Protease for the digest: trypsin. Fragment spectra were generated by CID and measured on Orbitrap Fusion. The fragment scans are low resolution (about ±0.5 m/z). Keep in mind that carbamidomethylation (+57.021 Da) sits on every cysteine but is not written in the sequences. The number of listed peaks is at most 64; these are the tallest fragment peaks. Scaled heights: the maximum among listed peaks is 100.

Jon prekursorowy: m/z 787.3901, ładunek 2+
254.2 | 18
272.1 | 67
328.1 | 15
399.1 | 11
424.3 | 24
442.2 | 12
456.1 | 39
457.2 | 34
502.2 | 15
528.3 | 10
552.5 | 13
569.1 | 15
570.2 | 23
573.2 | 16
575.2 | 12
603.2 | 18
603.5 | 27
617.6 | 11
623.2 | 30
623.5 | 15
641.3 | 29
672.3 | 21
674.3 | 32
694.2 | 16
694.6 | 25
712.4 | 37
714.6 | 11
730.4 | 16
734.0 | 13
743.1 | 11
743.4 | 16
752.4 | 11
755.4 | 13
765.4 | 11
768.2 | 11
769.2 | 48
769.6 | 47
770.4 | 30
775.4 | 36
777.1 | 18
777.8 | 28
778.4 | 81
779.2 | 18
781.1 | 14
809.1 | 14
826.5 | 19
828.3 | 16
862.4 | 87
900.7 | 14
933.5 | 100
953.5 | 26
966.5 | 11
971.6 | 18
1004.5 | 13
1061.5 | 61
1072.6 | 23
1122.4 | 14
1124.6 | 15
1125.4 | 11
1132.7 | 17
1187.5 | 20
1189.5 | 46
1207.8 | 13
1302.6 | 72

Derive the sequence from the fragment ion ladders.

The precursor ion (m/z 787.3901, charge 2+) has a neutral mass of 1572.766 Da.

y series, reading in from the C-terminus, initial value water plus a proton (19.018):
y? 502.2: +483.2 = unidentified residues
y? 603.2: +101.0 = T
y? 674.3: +71.1 = A
y? 775.4: +101.1 = T
y? 862.4: +87.0 = S
y? 933.5: +71.1 = A
y? 1004.5: +71.0 = A
y? 1061.5: +57.0 = G
y? 1189.5: +128.0 = tentatively K/Q, or A + G, order unknown
y? 1302.6: +113.1 = L/I
Going from the last y ion to the whole peptide (MH+): 271.2 = tentatively D + R, order unknown

b series, N-terminal residue first, counted from a proton (1.007):
b? 442.2: +441.2 = unidentified residues
b? 641.3: +199.1 = tentatively A + K/Q, order unknown
b? 712.4: +71.1 = A
b? 971.6: +259.2 = tentatively C(+57.02) + V, or K/Q + M, order unknown
b? 1072.6: +101.0 = T
b? 1187.5: +114.9 = D
Step from the last b ion to MH+ less water: 368.3 = unidentified residues

Given the precursor mass, the b ion at 442.2 and the y ion at 1189.5 break bonds that are 56.9 apart: G
Given the precursor mass, the b ion at 442.2 and the y ion at 1061.5 break bonds that are 71.1 apart: A

From these steps alone: [271.2]LGAGAASTATD[368.3]. I and L are not distinguished.

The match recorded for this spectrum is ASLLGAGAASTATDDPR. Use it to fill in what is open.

271.2 Da is ASL, whose residues add up to 271.153.
368.3 Da is DPR, whose residues add up to 368.181.
The whole peptide comes to 1572.774 Da, against 1572.766 measured.

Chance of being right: 99%
Peaks accounted for: 502.2 is y4, 603.2 is y5, 674.3 is y6, 775.4 is y7, 862.4 is y8, 933.5 is y9, 1004.5 is y10, 1061.5 is y11, 1189.5 is y13, 1302.6 is y14, 442.2 is b5, 641.3 is b8, 712.4 is b9, 971.6 is b12, 1072.6 is b13, 1187.5 is b14, 424.3 is b5-18, 953.5 is b12-18, 254.2 is b3-18 or y2-18, 272.1 is y2 or b3, 778.4 is parent-18^2+